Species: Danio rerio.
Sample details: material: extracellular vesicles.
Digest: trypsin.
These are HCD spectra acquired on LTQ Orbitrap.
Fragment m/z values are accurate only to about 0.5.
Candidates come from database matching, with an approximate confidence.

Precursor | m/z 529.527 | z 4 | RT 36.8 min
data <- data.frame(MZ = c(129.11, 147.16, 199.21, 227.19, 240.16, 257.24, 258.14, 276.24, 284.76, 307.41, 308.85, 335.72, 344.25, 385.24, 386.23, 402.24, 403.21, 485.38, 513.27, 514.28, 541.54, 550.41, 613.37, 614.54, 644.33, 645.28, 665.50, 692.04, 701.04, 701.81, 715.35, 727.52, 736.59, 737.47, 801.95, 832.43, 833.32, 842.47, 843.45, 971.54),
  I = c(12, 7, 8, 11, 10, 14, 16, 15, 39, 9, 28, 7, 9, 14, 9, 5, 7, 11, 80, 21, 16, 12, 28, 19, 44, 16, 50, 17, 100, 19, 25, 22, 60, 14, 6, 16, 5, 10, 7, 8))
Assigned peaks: 129.11 = y1-H2O, 147.16 = y1, 257.24 = b4^2 or y2-H2O, 258.14 = y2-NH3, 307.41 = y5^2, 385.24 = b3, 403.21 = y3, 513.27 = b4, 514.28 = b4 13C, 541.54 = y9-H2O^2, 550.41 = y9^2, 613.37 = y5, 644.33 = b5, 645.28 = b5 13C, 665.50 = y11^2, 701.04 = y12^2, 715.35 = b6, 727.52 = y13-H2O^2, 736.59 = y13^2, 801.95 = y14^2, 842.47 = y7, 971.54 = y8
Putative peptide: IRDQMAATEQEKTPLQQK
Est. probability: 0.99
Close rivals: none close
Modified residues: none | Intensity explained: 70% | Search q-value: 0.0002 | Measured neutral mass: 2114.079 Da | Stretches of unproven order: I1-D3, T8-E9, K12-T13, P14-L15